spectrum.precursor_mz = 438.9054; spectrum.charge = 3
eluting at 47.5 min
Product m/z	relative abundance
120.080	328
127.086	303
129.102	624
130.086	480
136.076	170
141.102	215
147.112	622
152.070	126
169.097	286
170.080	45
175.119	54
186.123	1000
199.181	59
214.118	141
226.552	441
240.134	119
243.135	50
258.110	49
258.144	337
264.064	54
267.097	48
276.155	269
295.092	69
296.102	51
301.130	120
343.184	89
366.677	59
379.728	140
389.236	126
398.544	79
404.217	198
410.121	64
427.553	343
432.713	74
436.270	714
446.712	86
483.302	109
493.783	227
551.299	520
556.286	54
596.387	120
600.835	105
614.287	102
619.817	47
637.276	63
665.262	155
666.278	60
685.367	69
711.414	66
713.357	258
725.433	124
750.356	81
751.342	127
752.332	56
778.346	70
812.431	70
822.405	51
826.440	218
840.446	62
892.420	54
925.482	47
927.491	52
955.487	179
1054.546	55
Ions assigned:
129.102: y1-H2O
130.086: y1-NH3
147.112: y1
186.123: a2
214.118: b2
243.135: internal IE
258.144: y2-H2O
276.155: y2
379.728: y6++
389.236: y3
436.270: y7++
483.302: internal IRNV
493.783: y8++
551.299: y9++
600.835: y10++
713.357: b6
Putative peptide: NVDDIRNVIEK
Estimated confidence: 99%
Modifications: none; Share of listed intensity explained: 51%; Protein match: Type II/III secretion system secretin-like domain-containing protein (CBS1_05885, A0ABX5QSD1); Residues: 1323-1333; Measured neutral mass: 1313.694 Da; Order taken from the database: N7-V8

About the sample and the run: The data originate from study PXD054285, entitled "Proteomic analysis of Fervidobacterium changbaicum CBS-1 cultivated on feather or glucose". Organism: Fervidobacterium changbaicum. Comparative shotgun proteomics of the thermophilic bacterium Fervidobacterium changbaicum CBS-1 grown anaerobically on chicken feather or glucose as sole carbon source. Cellular proteome and exoproteome were analysed to find enzymes involved in feather keratin degradation. Sample details: strain: CBS-1; genome: CP026721. The proteins underwent trypsin digestion. Measured on Orbitrap Exploris 480.